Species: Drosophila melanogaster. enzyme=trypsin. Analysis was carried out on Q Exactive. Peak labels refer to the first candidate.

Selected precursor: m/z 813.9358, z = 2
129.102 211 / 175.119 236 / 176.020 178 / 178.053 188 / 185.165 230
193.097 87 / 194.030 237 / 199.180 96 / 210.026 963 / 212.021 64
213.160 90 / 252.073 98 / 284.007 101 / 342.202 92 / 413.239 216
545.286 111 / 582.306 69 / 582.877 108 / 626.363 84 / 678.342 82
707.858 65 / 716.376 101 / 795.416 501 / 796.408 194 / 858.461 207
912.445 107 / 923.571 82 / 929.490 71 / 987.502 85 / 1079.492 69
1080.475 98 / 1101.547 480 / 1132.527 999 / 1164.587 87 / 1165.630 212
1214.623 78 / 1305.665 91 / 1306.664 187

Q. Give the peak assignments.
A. 175.12 -> y1 +R, 545.29 -> y5, 858.46 -> y8 +ANK, 987.50 -> y9 +E, 1101.55 -> y10 +N, 1214.62 -> y11 +I, 707.86 -> y13++ +EA, 213.16 -> b2 +VI, 342.20 -> b3 +E, 413.24 -> b4 +A, 185.17 -> a2

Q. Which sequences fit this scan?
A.
#1 VIEAINEANKPMAAR, very strong